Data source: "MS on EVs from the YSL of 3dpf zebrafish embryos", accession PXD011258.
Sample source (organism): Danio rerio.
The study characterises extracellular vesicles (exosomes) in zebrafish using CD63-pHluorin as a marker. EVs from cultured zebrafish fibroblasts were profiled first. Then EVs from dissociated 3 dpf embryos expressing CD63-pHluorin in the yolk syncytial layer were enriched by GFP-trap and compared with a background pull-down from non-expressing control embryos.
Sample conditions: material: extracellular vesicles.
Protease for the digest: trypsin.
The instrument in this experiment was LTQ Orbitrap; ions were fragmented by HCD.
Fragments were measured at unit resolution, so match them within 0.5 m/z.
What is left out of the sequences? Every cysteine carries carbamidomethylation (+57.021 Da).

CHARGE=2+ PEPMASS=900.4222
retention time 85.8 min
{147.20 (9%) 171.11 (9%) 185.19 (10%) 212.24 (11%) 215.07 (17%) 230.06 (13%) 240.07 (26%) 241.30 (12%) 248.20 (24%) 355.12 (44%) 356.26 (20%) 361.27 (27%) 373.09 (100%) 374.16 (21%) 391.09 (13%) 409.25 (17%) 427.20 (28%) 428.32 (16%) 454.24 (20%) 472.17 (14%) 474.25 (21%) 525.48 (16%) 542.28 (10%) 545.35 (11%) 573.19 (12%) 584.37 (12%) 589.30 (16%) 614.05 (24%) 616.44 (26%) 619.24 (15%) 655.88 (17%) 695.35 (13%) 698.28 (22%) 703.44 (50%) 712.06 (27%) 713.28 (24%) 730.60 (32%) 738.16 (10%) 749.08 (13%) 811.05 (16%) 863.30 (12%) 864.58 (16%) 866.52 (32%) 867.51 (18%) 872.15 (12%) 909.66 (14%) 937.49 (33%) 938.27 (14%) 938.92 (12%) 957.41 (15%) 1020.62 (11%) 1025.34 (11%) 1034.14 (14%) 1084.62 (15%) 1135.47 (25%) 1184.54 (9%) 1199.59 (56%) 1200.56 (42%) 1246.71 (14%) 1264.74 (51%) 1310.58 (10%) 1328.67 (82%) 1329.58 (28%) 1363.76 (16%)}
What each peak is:
| m/z | ion |
|---|---|
| 147.20 | y1 +K |
| 248.20 | y2 +T |
| 361.27 | y3 +L |
| 474.25 | y4 +L |
| 545.35 | y5 +A |
| 616.44 | y6 +A |
| 703.44 | y7 +S |
| 866.52 | y8 +Y |
| 937.49 | y9 +A |
| 1084.62 | y10 +M(+15.99) |
| 1199.59 | y11 +D |
| 1328.67 | y12 +E |
| 373.09 | b3 +(+42.01)-TND |
| 472.17 | b4 +V |
| 863.30 | b7 +EDM(+15.99) |
| 1184.54 | b10 +AYS |
| 240.07 | b2-H2O |
| 355.12 | b3-H2O |
| 454.24 | b4-H2O |
| 698.28 | b6-H2O |
| 573.19 | a5 |
| 230.06 | a2 or y2-H2O |
| 374.16 | b3 iso1 |
| 867.51 | y8 iso1 |
| 1200.56 | y11 iso1 |
| 1329.58 | y12 iso1 |
Likeliest peptide: (+42.01)-TNDVEDM(+15.99)AYSAALLTK (likely, 65%)
Observed mass: 1798.830 Da